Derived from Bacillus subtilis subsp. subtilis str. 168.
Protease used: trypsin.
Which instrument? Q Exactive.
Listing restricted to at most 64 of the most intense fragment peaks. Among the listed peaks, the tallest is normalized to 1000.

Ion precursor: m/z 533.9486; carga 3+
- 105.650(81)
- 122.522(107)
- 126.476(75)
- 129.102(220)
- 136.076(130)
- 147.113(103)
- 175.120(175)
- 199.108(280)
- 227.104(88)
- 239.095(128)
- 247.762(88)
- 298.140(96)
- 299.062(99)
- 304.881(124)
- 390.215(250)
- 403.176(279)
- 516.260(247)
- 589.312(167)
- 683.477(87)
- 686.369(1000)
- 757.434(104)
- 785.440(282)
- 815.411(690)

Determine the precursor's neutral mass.
1598.824 Da, found by subtracting 1.00728 from the m/z and multiplying the difference by 3.

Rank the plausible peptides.
RMDLIGVPEAQWGK
Confidence: confident

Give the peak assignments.
686.369 is b6, 815.411 is y7, 785.440 is b7, 199.108 is internal PE-CO, 403.176 is b3, 390.215 is y3, 516.260 is b4, 129.102 is y1-H2O, 589.312 is y5, 147.113 is y1, 298.140 is internal PEA, 227.104 is internal PE

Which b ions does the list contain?
b3, b4, b6 and b7.